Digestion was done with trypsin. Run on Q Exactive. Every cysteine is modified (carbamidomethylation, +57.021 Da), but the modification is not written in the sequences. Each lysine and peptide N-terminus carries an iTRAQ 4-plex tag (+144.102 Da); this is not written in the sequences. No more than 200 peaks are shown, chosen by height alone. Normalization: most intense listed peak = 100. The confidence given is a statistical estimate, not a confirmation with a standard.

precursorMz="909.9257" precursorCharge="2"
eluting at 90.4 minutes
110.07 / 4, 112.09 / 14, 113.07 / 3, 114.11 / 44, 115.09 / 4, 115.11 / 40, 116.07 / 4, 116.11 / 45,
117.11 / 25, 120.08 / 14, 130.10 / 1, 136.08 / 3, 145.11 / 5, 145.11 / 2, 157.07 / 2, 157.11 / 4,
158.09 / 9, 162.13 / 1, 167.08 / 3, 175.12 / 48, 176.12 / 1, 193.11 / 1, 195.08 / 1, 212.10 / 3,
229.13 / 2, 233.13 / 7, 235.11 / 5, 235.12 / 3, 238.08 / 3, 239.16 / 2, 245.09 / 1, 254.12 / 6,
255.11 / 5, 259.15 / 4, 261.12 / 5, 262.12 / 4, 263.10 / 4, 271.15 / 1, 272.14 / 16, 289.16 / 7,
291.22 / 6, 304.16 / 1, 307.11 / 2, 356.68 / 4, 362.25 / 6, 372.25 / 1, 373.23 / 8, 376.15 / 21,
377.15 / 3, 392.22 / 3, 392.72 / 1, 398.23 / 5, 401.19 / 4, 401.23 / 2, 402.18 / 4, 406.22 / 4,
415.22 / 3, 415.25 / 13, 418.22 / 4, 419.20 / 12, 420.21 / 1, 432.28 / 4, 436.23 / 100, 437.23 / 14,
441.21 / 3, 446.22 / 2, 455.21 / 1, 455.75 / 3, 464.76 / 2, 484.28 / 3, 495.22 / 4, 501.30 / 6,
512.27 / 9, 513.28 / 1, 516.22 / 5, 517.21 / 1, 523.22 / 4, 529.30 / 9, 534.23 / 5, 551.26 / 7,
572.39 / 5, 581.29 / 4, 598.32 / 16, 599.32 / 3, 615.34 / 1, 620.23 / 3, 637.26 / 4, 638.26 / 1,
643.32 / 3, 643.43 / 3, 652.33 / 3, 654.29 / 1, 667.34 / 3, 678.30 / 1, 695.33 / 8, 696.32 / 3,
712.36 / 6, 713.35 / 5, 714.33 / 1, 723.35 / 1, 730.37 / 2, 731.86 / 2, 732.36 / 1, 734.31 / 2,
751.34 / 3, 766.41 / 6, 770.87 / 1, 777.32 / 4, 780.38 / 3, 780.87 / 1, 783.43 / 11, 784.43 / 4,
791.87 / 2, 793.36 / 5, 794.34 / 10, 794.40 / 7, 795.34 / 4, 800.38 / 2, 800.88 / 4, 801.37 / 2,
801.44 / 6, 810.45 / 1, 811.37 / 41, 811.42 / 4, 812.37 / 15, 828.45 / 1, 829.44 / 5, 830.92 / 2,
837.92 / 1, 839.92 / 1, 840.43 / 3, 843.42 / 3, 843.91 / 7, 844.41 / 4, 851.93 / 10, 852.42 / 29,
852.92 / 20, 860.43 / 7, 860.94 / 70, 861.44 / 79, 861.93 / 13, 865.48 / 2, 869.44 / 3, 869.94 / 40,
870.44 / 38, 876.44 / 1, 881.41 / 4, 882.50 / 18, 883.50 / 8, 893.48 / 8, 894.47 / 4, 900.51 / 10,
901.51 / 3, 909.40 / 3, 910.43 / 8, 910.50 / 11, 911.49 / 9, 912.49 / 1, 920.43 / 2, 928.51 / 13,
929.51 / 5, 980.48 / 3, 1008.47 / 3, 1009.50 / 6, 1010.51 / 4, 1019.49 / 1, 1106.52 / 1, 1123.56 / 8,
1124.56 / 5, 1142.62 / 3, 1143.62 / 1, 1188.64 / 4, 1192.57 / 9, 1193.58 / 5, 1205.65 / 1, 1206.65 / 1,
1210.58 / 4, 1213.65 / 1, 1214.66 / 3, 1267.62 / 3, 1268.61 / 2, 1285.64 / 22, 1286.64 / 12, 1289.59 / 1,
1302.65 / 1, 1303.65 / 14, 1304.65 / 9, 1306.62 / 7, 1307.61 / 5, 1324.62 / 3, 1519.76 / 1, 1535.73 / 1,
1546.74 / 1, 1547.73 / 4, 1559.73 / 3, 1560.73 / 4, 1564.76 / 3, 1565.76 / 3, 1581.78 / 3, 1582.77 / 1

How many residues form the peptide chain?
The peptide is 13 residues long.

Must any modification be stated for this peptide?
Reportable modification: yes; phosphorylation on S4.

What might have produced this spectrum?
NRNS[Phospho]NVVPYDFNR
Estimated confidence: 99%

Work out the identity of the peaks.
112.09: imm. R-NH3, 114.11: reporter, 115.11: reporter, 116.11: reporter, 117.11: reporter, 120.08: imm. F, 136.08: imm. Y, 145.11: cleaved tag, 157.11: y1-H2O, 158.09: y1-NH3, 175.12: y1, 176.12: y1 iso1, 233.13: internal PY-CO, 235.11: internal DF-CO, 259.15: b1, 261.12: internal PY, 262.12: internal FN, 263.10: internal DF, 271.15: y2-H2O, 272.14: y2-NH3, 289.16: y2, 376.15: internal PYD, 377.15: internal PYD iso1, 398.23: b2-NH3, 406.22: b6-H3PO4²⁺, 415.25: b2, 418.22: y3-H2O, 419.20: y3-NH3, 420.21: y3-NH3 iso1, 436.23: y3, 437.23: y3 iso1, 455.21: b6²⁺, 455.75: b7-H3PO4²⁺, 501.30: a3, 512.27: b3-NH3, 523.22: internal PYDF, 529.30: b3, 534.23: y4-NH3, 551.26: y4, 598.32: b4-H3PO4, 599.32: b4-H3PO4 iso1, 637.26: y10-NH3²⁺, 643.32: b10-H3PO4²⁺, 712.36: b5-H3PO4, 714.33: y5, 731.86: y12-H3PO4²⁺, 732.36: y12-H3PO4²⁺ iso1, 793.36: y6-H2O, 794.34: y6-NH3, 795.34: y6-NH3 iso1, 811.37: y6, 811.42: b6-H3PO4, 812.37: y6 iso1, 860.94: precursor-H3PO4²⁺, 861.44: precursor-H3PO4²⁺ iso1, 861.93: precursor-H3PO4²⁺ iso2, 980.48: a7, 1008.47: b7, 1009.50: y8, 1010.51: y8 iso1, 1106.52: y9-NH3, 1123.56: y9, 1124.56: y9 iso1, 1192.57: y10-H3PO4, 1193.58: y10-H3PO4 iso1, 1285.64: b10-H3PO4, 1286.64: b10-H3PO4 iso1, 1306.62: y11-H3PO4, 1307.61: y11-H3PO4 iso1, 1546.74: b12-H3PO4

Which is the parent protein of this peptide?
Receptor-type tyrosine-protein phosphatase C (Ptprc, P06800), residues 961 to 973; it is shared, with other genes numbering 1.